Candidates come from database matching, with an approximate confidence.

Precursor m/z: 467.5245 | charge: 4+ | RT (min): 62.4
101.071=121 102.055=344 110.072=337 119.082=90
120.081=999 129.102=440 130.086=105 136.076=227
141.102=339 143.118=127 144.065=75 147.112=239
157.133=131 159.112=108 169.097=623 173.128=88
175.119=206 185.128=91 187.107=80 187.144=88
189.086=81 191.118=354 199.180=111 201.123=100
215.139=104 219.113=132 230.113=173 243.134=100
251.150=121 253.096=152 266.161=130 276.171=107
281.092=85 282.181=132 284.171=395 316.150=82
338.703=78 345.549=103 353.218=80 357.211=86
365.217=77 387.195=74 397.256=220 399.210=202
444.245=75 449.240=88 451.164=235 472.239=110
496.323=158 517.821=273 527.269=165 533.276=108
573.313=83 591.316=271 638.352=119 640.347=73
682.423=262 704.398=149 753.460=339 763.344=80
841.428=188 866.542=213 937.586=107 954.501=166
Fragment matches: E immonium (102.06); H immonium (110.07); F immonium (120.08); y1-H2O (129.10); y1-NH3 (130.09); y1 (147.11); y2-H2O (266.16); b2 (276.17); int PAL (282.18); y2 (284.17); int DSL (316.15); y10 3+ (345.55); int PALA (353.22); int ASVV (357.21); y3 (397.26); int KDSL (444.25); y4 (496.32); y10 2+ (517.82); b5 (591.32); y6 (682.42); b6 (704.40); y7 (753.46); y8 (866.54); y9 (937.59)
Ranking:
1. FKDSLLEPALASVVIHK (confidence 0.99)
Mods: none
Formula: C87H143N21O24
Error: +4.0 ppm
Share of listed intensity explained: 50%
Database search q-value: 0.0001
Protein match: Fidgetin-like protein 1 (FIGNL1, Q6PIW4)
Protein positions: 125-141
Species: Homo sapiens
Neutral mass: 1866.069 Da
Stretches of unproven order: F1-K2, D3-L5, S12-V13

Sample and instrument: The sample was sourced from Homo sapiens. Digested with trypsin. The instrument was Q Exactive, and the fragmentation method was HCD.